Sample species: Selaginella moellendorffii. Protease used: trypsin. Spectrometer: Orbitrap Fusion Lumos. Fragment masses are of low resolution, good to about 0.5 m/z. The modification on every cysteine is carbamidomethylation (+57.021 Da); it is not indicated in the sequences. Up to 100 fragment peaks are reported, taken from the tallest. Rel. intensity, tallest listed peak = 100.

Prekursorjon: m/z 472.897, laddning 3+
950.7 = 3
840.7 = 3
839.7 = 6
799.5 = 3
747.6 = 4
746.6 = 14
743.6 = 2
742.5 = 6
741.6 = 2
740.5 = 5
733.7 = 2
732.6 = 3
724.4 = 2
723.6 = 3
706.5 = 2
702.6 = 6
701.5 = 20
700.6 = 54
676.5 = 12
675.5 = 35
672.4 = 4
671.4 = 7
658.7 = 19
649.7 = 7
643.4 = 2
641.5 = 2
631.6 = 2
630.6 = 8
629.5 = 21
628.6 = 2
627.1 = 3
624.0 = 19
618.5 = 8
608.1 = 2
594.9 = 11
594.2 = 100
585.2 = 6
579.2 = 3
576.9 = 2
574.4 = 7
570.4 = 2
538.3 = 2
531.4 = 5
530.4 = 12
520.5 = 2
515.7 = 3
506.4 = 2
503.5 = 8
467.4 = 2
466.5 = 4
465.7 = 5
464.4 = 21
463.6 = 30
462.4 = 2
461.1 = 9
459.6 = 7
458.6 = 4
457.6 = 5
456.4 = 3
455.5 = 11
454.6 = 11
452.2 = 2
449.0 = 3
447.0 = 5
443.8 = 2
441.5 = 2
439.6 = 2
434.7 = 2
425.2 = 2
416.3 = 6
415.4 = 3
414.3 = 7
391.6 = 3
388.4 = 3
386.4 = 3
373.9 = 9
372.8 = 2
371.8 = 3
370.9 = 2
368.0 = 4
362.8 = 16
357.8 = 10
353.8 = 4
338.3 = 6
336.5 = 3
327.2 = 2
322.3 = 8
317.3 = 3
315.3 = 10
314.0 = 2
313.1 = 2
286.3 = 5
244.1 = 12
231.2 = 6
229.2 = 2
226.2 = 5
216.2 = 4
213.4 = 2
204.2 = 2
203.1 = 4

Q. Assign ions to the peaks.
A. 388.4 -> y3 +QLK, 503.5 -> y4 +D, 618.5 -> y5 +D, 675.5 -> y6 +G, 746.6 -> y7 +A, 373.9 -> y7^2+, 950.7 -> y9 +GF, 594.2 -> y11^2+ +VH, 658.7 -> y12^2+ +E, 231.2 -> b2 +TE, 671.4 -> b6, 742.5 -> b7 +A, 799.5 -> b8 +G, 362.8 -> b7-H2O^2+, 672.4 -> b6 isotope, 676.5 -> y6 isotope, 743.6 -> b7 isotope, 747.6 -> y7 isotope

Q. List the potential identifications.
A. TEVHGFAGDDQLK (99%)

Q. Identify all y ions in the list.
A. y3, y4, y5, y6, y7, y9, y11 and y12.

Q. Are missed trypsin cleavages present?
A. None.